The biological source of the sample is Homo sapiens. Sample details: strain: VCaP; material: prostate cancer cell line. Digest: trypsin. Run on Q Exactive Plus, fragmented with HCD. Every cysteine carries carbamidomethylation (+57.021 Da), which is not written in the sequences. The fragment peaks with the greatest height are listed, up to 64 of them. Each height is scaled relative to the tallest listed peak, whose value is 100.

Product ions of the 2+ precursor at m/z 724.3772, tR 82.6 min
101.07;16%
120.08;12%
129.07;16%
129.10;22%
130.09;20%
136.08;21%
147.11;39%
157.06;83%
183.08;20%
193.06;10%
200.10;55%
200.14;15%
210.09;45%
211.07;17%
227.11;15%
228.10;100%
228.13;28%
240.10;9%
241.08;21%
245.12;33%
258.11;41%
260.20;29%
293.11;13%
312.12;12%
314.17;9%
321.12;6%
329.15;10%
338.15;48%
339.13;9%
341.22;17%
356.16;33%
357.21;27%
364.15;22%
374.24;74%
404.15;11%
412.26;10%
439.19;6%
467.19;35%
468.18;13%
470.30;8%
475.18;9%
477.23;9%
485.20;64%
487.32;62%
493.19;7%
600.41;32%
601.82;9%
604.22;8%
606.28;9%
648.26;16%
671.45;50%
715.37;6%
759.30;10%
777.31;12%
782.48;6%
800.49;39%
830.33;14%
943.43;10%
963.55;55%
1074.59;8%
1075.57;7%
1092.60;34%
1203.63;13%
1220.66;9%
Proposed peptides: {"[+27.9949]-QAQEYEALLNIK": "65%"}
Fragment assignments: b2 = 228.10 | b1 = 157.06 | y3 = 374.24 | b4 = 485.20 | y4 = 487.32 | y8 = 963.55 | a2 = 200.10 | y6 = 671.45 | b3-H2O = 338.15 | b2-H2O = 210.09 | internal QE = 258.11 | y7 = 800.49 | y1 = 147.11 | b4-H2O = 467.19 | y9 = 1092.60 | b3 = 356.16 | y5 = 600.41 | y2 = 260.20 | internal LN = 228.13 | y3-NH3 = 357.21 | internal YEA = 364.15 | y1-H2O = 129.10 | imm(Y) = 136.08 | y1-NH3 = 130.09 | internal LLN = 341.22 | b2-NH3 = 211.07 | a1 = 129.07 | b5 = 648.26 | imm(Q) = 101.07 | internal LN-CO = 200.14 | b7-H2O = 830.33 | b4-NH3 = 468.18 | internal EY = 293.11 | y10-NH3 = 1203.63 | b6 = 777.31 | internal ALLN = 412.26 | b8-H2O = 943.43 | internal AQE = 329.15 | b6-H2O = 759.30 | internal QE-H2O = 240.10 | y10-H2O 2+ = 601.82 | internal EAL = 314.17 | internal YEAL = 477.23 | y10 = 1220.66 | y9-H2O = 1074.59 | y4-NH3 = 470.30 | internal EYEA = 493.19 | y9-NH3 = 1075.57 | p-H2O 2+ = 715.37 | y7-H2O = 782.48